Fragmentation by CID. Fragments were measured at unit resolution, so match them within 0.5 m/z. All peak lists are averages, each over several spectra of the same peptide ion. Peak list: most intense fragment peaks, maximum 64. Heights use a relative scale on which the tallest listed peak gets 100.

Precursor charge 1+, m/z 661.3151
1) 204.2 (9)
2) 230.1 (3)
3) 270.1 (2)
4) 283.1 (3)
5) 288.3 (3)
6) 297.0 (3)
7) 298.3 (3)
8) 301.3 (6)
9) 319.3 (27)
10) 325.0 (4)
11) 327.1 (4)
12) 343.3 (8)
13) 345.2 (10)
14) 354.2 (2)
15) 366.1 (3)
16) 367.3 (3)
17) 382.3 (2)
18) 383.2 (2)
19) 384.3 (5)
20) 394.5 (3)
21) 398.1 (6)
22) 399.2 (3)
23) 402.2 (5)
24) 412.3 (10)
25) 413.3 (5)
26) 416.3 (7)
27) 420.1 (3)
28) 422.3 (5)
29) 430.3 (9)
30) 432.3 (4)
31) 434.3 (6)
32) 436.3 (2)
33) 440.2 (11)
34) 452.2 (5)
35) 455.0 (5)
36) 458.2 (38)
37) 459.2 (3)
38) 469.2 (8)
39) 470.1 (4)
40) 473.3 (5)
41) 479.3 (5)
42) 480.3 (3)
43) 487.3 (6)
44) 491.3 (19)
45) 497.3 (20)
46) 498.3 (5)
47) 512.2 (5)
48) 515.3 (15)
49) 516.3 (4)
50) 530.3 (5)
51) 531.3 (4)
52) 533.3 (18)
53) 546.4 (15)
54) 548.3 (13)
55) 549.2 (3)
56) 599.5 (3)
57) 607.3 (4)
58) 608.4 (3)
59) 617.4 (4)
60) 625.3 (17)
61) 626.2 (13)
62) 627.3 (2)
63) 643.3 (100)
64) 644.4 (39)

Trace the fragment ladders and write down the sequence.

Given a precursor m/z of 661.3151 and a charge of 1+, the neutral mass equals 660.308 Da.

With water plus a proton (19.018) as the starting point, the y ladder from the C-terminus reads:
y2 204.2: +185.2 = tentatively A + N, or G + K/Q, order unknown
y3 319.3: +115.1 = D
y5 491.3: +172.0 = tentatively A + T, or D + G, order unknown
y6 548.3: +57.0 = G
Going from the last y ion to the whole peptide (MH+): 113.0 = L/I

b ladder, read from the N-terminal end, beginning with a proton (1.007):
b ion 458.2: +457.2 = a gap, left open
b ion 515.3: +57.1 = G
The whole peptide (MH+ - H2O) lies 128.0 above the last b ion, matching K/Q

The steps fix LG[172.0 Da]DG(K/Q), where a mass stands for residues that they leave open. L stands for leucine or isoleucine, which have the same mass.

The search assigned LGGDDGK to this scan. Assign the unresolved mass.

Gap 172.0 -> GD (172.048)
The whole peptide comes to 660.308 Da, against 660.308 measured.

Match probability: 0.99
Explained peaks: {"y2": 204.2, "y3": 319.3, "a5": 430.3, "b5-H2O": 440.2, "b5": 458.2, "b5 isotope": 459.2, "y5": 491.3, "b6-H2O": 497.3, "b6-H2O isotope": 498.3, "b6": 515.3, "b6 isotope": 516.3, "y6": 548.3, "y6 isotope": 549.2, "parent-H2O": 643.3}